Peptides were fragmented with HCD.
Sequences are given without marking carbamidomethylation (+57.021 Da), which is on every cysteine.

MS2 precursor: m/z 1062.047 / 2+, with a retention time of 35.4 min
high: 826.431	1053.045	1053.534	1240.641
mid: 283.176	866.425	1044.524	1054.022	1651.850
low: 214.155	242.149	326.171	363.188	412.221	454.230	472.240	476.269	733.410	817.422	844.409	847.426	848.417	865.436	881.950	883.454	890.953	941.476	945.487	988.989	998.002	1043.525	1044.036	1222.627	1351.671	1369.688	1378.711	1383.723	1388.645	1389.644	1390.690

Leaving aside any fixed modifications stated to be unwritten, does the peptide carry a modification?
Negative.

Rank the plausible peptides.
QLTEPGKEPPTPDKEISEK
Chance of being right: 99%

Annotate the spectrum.
a2 (214.16); b2 (242.15); int(PGK) (283.18); b3-17 (326.17); y3 (363.19); int(EPGK) (412.22); b4-18 (454.23); b4 (472.24); y4 (476.27); y6 (733.41); y15-18^2 (817.42); y15^2 (826.43); b8-18 (865.44); b8-17 (866.43); y16-18^2 (881.95); b8 (883.45); y16^2 (890.95); y17^2 (941.48); y8 (945.49); b18^2 (988.99); parent-18^2 (1053.05); parent-17^2 (1053.53); y11-18 (1222.63); y11 (1240.64); y12-18 (1351.67); y12 (1369.69); b13 (1390.69); y15 (1651.85)